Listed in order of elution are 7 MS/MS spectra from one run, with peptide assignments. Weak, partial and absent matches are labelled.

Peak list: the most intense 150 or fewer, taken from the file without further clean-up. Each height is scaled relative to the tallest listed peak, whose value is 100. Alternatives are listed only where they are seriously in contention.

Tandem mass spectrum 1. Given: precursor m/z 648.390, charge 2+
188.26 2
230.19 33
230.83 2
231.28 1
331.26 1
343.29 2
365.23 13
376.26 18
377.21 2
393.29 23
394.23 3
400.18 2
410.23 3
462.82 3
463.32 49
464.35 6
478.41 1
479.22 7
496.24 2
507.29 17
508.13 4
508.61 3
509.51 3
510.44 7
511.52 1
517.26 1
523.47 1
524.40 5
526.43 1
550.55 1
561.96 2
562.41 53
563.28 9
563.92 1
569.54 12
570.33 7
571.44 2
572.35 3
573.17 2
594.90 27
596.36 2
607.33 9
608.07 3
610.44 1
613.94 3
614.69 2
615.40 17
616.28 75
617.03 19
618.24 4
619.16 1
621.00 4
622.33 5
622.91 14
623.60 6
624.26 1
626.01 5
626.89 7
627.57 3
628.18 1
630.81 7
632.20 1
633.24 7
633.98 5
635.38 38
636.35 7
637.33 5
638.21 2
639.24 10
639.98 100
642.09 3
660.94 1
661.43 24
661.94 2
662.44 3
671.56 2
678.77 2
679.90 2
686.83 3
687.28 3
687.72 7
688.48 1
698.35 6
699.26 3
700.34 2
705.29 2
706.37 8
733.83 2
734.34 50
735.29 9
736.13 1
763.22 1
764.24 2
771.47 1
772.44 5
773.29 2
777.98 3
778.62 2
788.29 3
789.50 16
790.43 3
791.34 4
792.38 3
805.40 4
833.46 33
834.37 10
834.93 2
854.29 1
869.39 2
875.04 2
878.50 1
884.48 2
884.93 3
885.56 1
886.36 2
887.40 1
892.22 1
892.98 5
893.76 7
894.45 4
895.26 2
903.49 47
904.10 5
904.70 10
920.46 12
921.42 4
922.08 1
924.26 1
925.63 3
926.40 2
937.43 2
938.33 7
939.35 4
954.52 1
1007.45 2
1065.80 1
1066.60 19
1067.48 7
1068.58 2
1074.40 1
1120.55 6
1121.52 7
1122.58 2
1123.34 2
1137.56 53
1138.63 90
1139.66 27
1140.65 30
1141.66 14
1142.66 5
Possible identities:
#1 [+229.1629]-YNQVVSK[+229.1629] (strong)
Modifications: a TMT 6/10/11-plex tag on the N-terminus and a TMT 6/10/11-plex tag on K7
Cleavages seen: 6 of 6
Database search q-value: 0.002
Peak assignments: 562.41: y3+; 734.34: b4+; 463.32: y2+; 903.49: y6+; 635.38: b3+; 833.46: b5+; 661.43: y4+; 393.29: b1+; 376.26: y1+; 507.29: b2+; 789.50: y5+; 365.23: a1+; 920.46: b6+; 639.24: precursor-H2O++; 834.37: b5+ M+1; 563.28: y3+ M+1; 607.33: a3+; 735.29: b4+ M+1; 706.37: a4+; 479.22: a2+; 636.35: b3+ M+1; 464.35: y2+ M+1; 772.44: y5-NH3+; 508.13: b2+ M+1; 921.42: b6+ M+1; 790.43: y5+ M+1; 394.23: b1+ M+1; 377.21: y1+ M+1; 773.29: y5-NH3+ M+1

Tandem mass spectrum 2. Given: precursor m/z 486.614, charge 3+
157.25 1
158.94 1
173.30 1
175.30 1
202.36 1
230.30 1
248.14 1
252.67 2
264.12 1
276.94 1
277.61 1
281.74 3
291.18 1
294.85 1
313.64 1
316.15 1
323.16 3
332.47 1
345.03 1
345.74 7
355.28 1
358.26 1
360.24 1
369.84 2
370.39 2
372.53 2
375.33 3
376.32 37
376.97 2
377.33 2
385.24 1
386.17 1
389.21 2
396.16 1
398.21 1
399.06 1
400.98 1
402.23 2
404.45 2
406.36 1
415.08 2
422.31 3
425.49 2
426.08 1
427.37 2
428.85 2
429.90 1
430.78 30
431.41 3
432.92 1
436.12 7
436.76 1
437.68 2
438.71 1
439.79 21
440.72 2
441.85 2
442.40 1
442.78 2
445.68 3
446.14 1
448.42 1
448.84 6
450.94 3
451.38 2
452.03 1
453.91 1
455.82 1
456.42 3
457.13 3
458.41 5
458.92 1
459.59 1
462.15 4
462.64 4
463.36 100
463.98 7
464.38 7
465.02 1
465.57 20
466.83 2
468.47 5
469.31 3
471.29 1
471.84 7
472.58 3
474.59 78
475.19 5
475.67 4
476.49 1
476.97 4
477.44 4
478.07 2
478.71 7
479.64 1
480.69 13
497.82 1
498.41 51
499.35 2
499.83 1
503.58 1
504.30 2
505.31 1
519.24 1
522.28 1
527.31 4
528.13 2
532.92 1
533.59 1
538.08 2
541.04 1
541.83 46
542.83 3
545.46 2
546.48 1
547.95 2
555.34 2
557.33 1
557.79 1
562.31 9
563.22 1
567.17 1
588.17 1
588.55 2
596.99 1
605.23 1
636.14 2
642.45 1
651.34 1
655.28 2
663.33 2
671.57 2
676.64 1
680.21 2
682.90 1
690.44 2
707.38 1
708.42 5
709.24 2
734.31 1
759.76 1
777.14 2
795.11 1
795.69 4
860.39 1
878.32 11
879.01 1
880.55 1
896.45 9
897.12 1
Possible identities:
#1 [+229.1629]-DISYSTVSK[+229.1629] (very strong)
Modifications: a TMT 6/10/11-plex tag on the N-terminus and a TMT 6/10/11-plex tag on K9
Cleavages seen: 5 of 8
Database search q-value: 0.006
Peak assignments: 463.36: y2+; 498.41: b7++; 541.83: b8++; 376.32: y1+; 439.79: b6-H2O++; 480.69: precursor-H2O+++; 896.45: b6+; 562.31: y3+; 708.42: b4+; 458.41: b2+; 527.31: b3-H2O+; 709.24: b4+ M+1; 563.22: y3+ M+1

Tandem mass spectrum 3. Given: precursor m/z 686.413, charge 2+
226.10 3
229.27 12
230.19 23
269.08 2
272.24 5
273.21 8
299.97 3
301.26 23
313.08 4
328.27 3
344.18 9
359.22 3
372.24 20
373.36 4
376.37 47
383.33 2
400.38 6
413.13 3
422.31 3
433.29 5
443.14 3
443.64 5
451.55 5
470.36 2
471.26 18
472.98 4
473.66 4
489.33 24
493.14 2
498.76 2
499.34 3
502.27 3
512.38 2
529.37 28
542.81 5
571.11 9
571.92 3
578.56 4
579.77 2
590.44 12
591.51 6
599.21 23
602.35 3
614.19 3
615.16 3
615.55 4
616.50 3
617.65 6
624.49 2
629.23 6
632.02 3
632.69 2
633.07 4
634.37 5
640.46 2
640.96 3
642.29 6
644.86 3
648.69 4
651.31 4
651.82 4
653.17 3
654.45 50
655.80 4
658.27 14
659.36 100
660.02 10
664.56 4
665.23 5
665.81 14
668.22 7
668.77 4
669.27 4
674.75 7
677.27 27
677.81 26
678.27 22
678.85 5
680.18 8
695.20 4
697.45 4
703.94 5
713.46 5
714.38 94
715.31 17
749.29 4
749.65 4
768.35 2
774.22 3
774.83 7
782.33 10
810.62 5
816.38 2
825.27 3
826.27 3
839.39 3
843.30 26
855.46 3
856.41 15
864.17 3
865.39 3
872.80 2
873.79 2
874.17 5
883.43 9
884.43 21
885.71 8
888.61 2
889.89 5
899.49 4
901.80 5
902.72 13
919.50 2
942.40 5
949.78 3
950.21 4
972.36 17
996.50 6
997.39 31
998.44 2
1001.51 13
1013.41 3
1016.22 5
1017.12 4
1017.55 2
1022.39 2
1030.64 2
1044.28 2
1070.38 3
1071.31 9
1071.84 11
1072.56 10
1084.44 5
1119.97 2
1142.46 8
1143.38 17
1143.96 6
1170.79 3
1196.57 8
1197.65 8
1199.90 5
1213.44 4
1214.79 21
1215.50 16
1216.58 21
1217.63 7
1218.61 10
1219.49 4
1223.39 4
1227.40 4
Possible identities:
#1 [+229.1629]-AVVSQEGLALR (very weak)
Peak assignments: 714.38: b5+; 529.37: y5+; 677.27: precursor-H2O++; 843.30: b6+; 301.26: b1+; 372.24: a2+; 471.26: a3+; 972.36: y9+; 715.31: b5+ M+1; 856.41: y8-NH3+; 658.27: y6+; 883.43: b7-NH3+; 1071.31: y10+; 273.21: a1+; 996.50: b8-NH3+; 499.34: b3+; 359.22: y3+; 768.35: y7-H2O+

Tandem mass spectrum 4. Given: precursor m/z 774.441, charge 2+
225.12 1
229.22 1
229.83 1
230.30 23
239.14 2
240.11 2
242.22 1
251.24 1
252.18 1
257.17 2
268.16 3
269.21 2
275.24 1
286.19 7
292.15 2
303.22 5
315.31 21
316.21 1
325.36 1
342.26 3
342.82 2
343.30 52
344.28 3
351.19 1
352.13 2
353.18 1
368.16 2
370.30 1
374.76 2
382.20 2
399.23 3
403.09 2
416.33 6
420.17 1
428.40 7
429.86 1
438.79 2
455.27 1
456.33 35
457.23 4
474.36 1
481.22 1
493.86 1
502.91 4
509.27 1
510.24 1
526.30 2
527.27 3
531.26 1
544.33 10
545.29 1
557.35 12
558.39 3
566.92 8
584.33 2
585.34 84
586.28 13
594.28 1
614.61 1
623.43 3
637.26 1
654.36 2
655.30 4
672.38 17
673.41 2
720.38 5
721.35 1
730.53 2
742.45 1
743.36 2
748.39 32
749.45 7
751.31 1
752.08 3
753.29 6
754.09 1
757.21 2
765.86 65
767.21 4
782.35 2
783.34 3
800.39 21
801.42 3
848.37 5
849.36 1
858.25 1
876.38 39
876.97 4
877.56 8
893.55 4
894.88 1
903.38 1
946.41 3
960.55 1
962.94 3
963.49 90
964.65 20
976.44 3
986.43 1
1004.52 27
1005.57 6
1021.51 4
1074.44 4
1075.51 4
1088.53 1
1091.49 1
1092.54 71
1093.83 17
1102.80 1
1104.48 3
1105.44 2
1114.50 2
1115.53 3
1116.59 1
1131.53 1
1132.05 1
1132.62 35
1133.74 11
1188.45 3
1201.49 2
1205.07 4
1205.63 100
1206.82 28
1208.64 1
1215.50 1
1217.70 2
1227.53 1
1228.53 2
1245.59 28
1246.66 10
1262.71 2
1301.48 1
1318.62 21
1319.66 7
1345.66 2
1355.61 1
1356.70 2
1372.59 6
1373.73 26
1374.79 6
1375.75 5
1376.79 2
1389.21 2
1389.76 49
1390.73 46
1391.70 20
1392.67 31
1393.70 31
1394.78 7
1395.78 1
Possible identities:
#1 [+229.1629]-LLEYQQQIQR (very strong)
Modifications: a TMT 6/10/11-plex tag on the N-terminus
Cleavages seen: 9 of 9
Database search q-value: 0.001
Peak assignments: 1205.63: y9+; 963.49: y7+; 585.34: b3+; 1092.54: y8+; 765.86: precursor-H2O++; 343.30: b1+; 876.38: b5+; 456.33: b2+; 1132.62: b7+; 748.39: b4+; 1206.82: y9+ M+1; 1245.59: b8+; 1004.52: b6+; 1373.73: b9+; 315.31: a1+; 800.39: y6+; 964.65: y7+ M+1; 672.38: y5+; 586.28: b3+ M+1; 557.35: a3+; 1133.74: b7+ M+1; 544.33: y4+; 1246.66: b8+ M+1; 749.45: b4+ M+1; 286.19: y2-NH3+; 428.40: a2+; 1374.79: b9+ M+1; 416.33: y3+; 1005.57: b6+ M+1; 720.38: a4+; 303.22: y2+; 1074.44: y8-H2O+; 457.23: b2+ M+1; 655.30: y5-NH3+; 801.42: y6+ M+1; 783.34: y6-NH3+; 946.41: y7-NH3+; 1115.53: b7-NH3+; 527.27: y4-NH3+; 399.23: y3-NH3+; 1217.70: a8+; 673.41: y5+ M+1; 654.36: y5-H2O+; 1116.59: b7-NH3+ M+1; 545.29: y4+ M+1

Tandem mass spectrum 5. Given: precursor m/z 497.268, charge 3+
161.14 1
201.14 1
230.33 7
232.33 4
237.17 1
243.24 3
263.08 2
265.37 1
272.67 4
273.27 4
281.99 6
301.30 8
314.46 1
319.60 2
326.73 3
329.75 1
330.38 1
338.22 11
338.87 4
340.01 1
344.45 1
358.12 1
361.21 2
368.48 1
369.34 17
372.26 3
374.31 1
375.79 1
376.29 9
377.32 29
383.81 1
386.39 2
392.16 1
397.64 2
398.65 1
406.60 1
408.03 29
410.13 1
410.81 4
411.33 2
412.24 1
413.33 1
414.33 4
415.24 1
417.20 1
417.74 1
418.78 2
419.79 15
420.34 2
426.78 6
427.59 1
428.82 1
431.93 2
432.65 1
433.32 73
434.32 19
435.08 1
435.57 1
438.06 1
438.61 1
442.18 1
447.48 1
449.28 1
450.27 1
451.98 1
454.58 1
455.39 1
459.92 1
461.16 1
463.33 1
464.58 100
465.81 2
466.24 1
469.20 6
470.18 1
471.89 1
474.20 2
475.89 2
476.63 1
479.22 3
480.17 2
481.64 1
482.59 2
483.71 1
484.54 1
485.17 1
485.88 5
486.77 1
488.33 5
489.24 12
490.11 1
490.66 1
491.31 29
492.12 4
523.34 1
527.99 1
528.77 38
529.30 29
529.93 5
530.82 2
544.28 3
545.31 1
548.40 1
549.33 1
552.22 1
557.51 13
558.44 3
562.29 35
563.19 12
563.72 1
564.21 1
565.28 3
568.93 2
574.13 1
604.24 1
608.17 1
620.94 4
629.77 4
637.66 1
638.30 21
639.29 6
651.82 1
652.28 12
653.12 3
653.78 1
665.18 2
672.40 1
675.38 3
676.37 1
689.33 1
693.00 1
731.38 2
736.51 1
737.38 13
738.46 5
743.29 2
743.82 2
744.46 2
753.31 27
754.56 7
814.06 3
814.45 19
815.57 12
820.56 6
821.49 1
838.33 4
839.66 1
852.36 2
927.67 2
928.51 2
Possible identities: unidentified

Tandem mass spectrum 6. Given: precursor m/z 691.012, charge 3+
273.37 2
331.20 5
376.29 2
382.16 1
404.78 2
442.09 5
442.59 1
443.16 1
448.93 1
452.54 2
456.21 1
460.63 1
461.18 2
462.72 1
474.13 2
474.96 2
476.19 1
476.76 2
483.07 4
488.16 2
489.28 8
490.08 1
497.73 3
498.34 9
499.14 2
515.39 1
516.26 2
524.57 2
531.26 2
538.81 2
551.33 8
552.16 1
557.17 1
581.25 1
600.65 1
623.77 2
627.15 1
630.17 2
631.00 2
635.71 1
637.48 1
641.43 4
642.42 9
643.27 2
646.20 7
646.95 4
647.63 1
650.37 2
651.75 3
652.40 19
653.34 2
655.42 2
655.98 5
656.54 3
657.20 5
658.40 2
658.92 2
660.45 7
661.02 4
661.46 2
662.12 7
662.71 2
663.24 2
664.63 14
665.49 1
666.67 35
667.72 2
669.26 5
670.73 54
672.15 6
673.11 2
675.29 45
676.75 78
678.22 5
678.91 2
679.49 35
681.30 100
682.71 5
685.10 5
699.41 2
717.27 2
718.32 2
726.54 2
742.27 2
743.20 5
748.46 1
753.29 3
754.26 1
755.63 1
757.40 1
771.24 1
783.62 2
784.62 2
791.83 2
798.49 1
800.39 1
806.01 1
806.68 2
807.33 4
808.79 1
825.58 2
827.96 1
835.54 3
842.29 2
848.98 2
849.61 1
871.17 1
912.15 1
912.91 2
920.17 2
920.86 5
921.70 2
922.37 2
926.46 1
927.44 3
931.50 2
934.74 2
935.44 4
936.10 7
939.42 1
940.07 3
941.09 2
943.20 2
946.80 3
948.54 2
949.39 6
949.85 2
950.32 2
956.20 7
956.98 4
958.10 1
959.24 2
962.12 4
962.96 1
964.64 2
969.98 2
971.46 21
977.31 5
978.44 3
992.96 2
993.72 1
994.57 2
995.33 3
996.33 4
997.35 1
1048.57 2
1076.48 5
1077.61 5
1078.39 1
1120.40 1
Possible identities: not identified

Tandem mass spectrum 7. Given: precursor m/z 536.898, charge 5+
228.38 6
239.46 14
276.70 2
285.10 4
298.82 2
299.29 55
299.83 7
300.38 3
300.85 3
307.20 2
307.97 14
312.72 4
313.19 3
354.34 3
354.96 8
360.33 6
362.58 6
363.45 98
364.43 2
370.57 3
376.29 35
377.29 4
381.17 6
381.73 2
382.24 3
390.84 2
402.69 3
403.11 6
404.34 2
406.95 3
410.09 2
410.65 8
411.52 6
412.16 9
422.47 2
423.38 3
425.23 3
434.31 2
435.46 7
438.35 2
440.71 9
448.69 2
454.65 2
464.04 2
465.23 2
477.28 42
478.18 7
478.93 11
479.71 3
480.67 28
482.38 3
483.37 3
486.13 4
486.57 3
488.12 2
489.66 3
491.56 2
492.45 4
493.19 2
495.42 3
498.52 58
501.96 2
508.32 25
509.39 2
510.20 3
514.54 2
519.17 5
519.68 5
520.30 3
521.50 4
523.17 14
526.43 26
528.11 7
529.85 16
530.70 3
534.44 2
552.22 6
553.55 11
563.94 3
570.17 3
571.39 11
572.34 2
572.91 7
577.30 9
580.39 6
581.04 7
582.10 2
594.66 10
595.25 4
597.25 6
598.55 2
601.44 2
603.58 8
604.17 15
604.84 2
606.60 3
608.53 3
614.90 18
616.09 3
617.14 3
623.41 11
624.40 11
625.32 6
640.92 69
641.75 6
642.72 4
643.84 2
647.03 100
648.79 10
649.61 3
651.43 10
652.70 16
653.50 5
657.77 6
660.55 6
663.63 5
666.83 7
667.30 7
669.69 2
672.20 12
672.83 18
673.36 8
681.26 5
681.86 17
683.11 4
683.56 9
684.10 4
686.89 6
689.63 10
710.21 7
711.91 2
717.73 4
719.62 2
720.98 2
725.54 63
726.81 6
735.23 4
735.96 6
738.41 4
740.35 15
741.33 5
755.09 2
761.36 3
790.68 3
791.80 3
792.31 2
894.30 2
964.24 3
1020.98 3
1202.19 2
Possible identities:
#1 [+229.1629]-GPNVQPPDATIDSPPLDLFTK[+229.1629] (strong)
Modifications: a TMT 6/10/11-plex tag on the N-terminus and a TMT 6/10/11-plex tag on K21
Cleavages seen: 9 of 20
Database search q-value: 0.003
Peak assignments: 363.45: b5++; 725.54: b5+; 498.52: b3+; 299.29: b4++; 477.28: y2+; 376.29: y1+; 681.86: y10++; 604.17: b10++; 239.46: y2++; 624.40: y3+; 553.55: b9++; 651.43: b11-H2O++; 478.18: y2+ M+1; 625.32: y3+ M+1; 377.29: y1+ M+1

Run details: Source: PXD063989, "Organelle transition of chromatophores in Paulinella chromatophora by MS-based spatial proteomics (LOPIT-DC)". This sample is of Paulinella chromatophora origin. Bead-beating lysis, differential centrifugation into 10 fractions plus lysate; protein aggregation capture with trypsin digestion; TMT 11-plex labelling and pooling; 8 peptide fractions by BioSPE PepFrac tips; Orbitrap Fusion Lumos. The sample: material: cells; channels: 10 differential centrifugation fractions plus whole cell lysate. Proteins were digested with trypsin. The peptide ions were fragmented by CID; the mass spectrometer was Orbitrap Fusion Lumos. MS2 resolution: low (0.5 m/z tolerance).